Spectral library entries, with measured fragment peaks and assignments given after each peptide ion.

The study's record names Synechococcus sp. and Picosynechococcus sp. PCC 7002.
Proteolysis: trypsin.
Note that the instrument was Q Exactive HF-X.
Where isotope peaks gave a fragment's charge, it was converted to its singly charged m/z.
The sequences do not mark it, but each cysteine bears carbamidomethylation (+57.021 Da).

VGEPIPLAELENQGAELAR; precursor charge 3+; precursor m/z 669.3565
201.086 <7.8> "internal-AE"
211.144 <44.1> "internal-PI"
215.139 <6.2> "internal-EL-CO"
226.082 <7.2>
227.102 <9.6> "internal-EP"
233.056 <10.4>
243.133 <9.4> "internal-EL"
246.155 <15.2> "y2"
282.181 <16.8> "internal-PLA"
284.123 <18.3> "internal-GEP"
286.140 <15.4> "b3"
359.240 <12.5> "y3"
383.189 <9.6> "b4"
411.221 <27.1> "internal-PLAE"
468.278 <14.7> "a5"
488.278 <20.2> "y4"
496.272 <35.3> "b5"
524.304 <7.8> "internal-PLAEL"
559.318 <11.5> "y5"
605.310 <6.1>
616.340 <100.0> "y6"
621.360 <6.5> "internal-PIPLAE"
636.305 <8.0>
637.306 <10.9>
653.346 <8.3> "internal-PLAELE"
688.347 <6.6>
727.372 <14.9> "y7-NH3"
744.386 <19.2> "y7"
755.891 <9.7> "y14²⁺"
841.416 <12.6> "y8-NH3"
858.441 <43.1> "y8"
895.445 <9.0>
906.489 <13.7> "b9"
970.447 <9.5> "y9-NH3"
987.482 <36.5> "y9"
1100.558 <13.8> "y10"
1229.610 <8.4> "y11"
1300.650 <10.6> "y12"
1301.632 <6.1>
1510.765 <6.5> "y14"
Estimated confidence: confident

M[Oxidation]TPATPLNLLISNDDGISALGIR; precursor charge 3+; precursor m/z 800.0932
211.143 <5.3> "internal-PL"
215.139 <4.7>
221.095 <11.8> "a2"
227.175 <5.4> "internal-LL"
228.133 <5.6> "internal-LN"
249.090 <26.1> "b2"
270.145 <12.8> "internal-TPA"
325.187 <17.2> "internal-PLN"
345.225 <20.2> "y3"
421.707 <5.6>
438.269 <6.9> "internal-PLNL"
458.308 <8.2> "y4"
469.241 <5.6>
500.220 <11.9> "b5-H2O"
518.224 <9.9> "b5"
529.346 <8.9> "y5"
551.356 <5.6> "internal-PLNLL"
616.377 <59.0> "y6"
707.405 <9.4>
728.363 <5.9> "b7"
786.481 <39.8> "y8"
824.396 <16.2> "b8-H2O"
842.403 <38.7> "b8"
901.512 <33.4> "y9"
937.482 <10.7> "b9-H2O"
938.471 <9.4> "b9-NH3"
955.490 <26.6> "b9"
1016.534 <18.2> "y10"
1033.542 <5.9>
1050.549 <4.7> "b10-H2O"
1068.571 <11.2> "b10"
1130.579 <20.4> "y11"
1131.568 <7.6>
1199.591 <19.3> "y12-H2O"
1201.573 <6.5>
1217.606 <100.0> "y12"
1313.658 <12.3> "y13-NH3"
1330.691 <55.6> "y13"
1443.758 <16.2> "y14"
1598.794 <13.5>
Estimated confidence: confident